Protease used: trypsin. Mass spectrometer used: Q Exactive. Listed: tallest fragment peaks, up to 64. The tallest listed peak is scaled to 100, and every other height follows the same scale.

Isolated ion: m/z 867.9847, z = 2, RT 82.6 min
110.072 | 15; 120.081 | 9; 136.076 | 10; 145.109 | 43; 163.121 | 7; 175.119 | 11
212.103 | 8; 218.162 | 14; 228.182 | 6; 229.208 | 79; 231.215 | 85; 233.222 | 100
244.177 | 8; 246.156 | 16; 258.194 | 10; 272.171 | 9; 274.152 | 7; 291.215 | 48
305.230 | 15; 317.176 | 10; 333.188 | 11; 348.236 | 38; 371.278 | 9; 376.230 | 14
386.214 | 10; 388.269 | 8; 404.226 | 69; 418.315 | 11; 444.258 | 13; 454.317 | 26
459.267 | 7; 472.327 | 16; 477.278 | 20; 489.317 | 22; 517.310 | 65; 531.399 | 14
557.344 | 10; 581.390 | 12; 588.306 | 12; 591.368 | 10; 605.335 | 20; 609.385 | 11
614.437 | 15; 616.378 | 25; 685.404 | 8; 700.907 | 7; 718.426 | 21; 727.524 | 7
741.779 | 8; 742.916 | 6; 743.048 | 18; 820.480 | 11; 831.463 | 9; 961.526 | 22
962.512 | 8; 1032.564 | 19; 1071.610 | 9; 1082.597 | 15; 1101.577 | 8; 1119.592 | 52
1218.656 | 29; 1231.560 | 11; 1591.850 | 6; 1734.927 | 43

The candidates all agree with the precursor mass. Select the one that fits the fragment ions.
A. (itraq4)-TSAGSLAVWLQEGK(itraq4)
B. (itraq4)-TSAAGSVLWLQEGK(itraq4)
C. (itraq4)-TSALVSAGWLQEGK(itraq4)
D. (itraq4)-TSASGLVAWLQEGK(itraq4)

(itraq4)-TSALVSAGWLQEGK(itraq4), choice C. b and y ions matched: 9 for A, 9 for B, 15 for C and 9 for D.

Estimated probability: 99%
Assigned peaks:
145.109,whole tag
218.162,a1
246.156,b1
291.215,y1
333.188,b2
348.236,y2
376.230,a3
386.214,b3-H2O
404.226,b3
459.267,y3-H2O
477.278,y3
489.317,a4
517.310,b4
588.306,y4-NH3
605.335,y4
616.378,b5
685.404,b6-H2O
718.426,y5
831.463,b8
961.526,y7
1032.564,y8
1101.577,y9-H2O
1119.592,y9
1218.656,y10